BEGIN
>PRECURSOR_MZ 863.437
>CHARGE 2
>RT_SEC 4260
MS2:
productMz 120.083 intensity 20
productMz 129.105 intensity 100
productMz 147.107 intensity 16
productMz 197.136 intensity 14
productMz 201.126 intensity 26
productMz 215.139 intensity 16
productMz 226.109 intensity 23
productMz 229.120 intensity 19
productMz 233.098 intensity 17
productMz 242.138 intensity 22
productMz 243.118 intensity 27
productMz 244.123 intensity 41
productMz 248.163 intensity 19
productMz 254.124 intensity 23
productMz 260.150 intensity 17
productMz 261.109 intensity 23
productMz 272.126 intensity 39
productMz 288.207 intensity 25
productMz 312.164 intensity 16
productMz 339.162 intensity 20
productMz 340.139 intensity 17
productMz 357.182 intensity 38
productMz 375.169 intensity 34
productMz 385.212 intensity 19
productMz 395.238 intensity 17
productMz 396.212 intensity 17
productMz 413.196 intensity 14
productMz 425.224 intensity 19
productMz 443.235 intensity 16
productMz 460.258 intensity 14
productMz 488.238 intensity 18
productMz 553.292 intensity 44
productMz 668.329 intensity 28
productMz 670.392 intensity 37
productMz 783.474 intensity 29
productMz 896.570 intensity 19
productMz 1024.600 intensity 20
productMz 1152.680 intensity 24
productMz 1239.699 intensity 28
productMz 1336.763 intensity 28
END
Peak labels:
| m/z | ion |
|---|---|
| 233.098 | a2 |
| 288.207 | y2 |
| 670.392 | y6 |
| 783.474 | y7 |
| 896.570 | y8 |
| 1024.600 | y9 |
| 1152.680 | y11 |
| 1239.699 | y12 |
| 1336.763 | y13 |
Peptide: MEEPSGAQLLGPVEIR
Confidence: very likely, 90%
PTMs: none | Elemental formula: C74H124N20O25S | Theoretical neutral mass: 1724.8767 Da | Matched intensity: 23% | Protein: Ribosomal RNA small subunit methyltransferase A (rsmA, Q8NRY1) | Protein's organism: Corynebacterium glutamicum | Residues whose order the peaks leave open: M1-E3, G6-A7, G11-E14, I15-R16

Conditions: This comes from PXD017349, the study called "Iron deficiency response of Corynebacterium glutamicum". The sample material stems from Corynebacterium glutamicum ATCC 13032. Conditions of this sample: strain: ATCC 13032; genotype: wild type; material: cells; medium: glucose minimal medium; time: late exponential phase; treatment: regular iron; dose: 36 µM iron. Enzymatic digestion was performed using trypsin. Acquisition was done on TripleTOF 6600.